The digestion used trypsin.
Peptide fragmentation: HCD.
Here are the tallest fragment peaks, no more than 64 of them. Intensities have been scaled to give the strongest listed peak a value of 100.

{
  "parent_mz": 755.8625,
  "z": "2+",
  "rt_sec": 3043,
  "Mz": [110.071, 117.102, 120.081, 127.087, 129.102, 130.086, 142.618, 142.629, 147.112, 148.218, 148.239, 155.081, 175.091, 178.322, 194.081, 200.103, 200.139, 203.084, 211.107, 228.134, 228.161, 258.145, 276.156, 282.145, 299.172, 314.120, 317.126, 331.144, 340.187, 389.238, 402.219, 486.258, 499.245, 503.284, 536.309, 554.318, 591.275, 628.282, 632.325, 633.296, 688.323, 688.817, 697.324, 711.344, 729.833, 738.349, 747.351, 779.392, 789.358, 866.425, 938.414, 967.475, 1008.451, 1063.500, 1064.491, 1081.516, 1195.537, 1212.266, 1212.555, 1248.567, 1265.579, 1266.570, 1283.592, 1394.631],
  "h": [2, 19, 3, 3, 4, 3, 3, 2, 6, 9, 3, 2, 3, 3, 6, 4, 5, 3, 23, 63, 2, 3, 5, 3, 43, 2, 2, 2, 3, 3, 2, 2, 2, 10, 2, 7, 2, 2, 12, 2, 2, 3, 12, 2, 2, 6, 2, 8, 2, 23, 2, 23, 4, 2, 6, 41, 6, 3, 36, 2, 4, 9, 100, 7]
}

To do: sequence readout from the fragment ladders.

The precursor is at m/z 755.8625, its charge is 2+, and its neutral mass is 1509.710 Da.

The y series is read from the C-terminus and starts from water plus a proton (19.018):
y1 147.112: +128.094 = K
y2 276.156: +129.044 = E
y3 389.238: +113.082 = L/I
y4 503.284: +114.046 = N
y5 632.325: +129.041 = E
y6 779.392: +147.067 = F
y7 866.425: +87.033 = S
y8 967.475: +101.050 = T
y9 1081.516: +114.041 = N
y10 1212.555: +131.039 = M
y11 1283.592: +71.037 = A
Last y ion to whole peptide (MH+): 227.13 = a gap (could be A + R, or L/I + N, or Q + V, in either order)

For the b series, read from the N-terminus and start from a proton (1.007):
b2 228.134: +227.127 = a gap (could be A + R, or L/I + N, or Q + V, in either order)
b3 299.172: +71.038 = A
b ion 1008.451: +709.279 = unidentified residues

Partial sequence: <227.127>AMNTSFENLEK. I and L are not distinguished.

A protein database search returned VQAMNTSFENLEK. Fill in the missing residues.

Gap 227.127 -> VQ (227.127)
The whole peptide comes to 1509.713 Da, against 1509.710 measured.

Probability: 0.99
Peaks accounted for: y11+ at 1283.592 | b2+ at 228.134 | b3+ at 299.172 | y9+ at 1081.516 | y10+ at 1212.555 | b2-NH3+ at 211.107 | y7+ at 866.425 | y8+ at 967.475 | y5+ at 632.325 | y12-H2O++ at 697.324 | y4+ at 503.284 | y11-NH3+ at 1266.570 | y6+ at 779.392 | y12-NH3+ at 1394.631 | y9-NH3+ at 1064.491 | y1+ at 147.112 | y10-NH3+ at 1195.537 | a2+ at 200.139 | y2+ at 276.156 | y11-H2O+ at 1265.579 | y1-H2O+ at 129.102 | b9+ at 1008.451 | int(QA) at 200.103 | int(AM-CO) at 175.091 | y3+ at 389.238 | b3-NH3+ at 282.145 | int(AM) at 203.084 | y2-H2O+ at 258.145 | y1-NH3+ at 130.086 | F immonium at 120.081 | p-NH3++ at 747.351 | int(QAM) at 331.144 | y4-NH3+ at 486.258 | y9-H2O+ at 1063.500 | b6-NH3+ at 628.282 | int(AMN) at 317.126 | y11-H2O++ at 633.296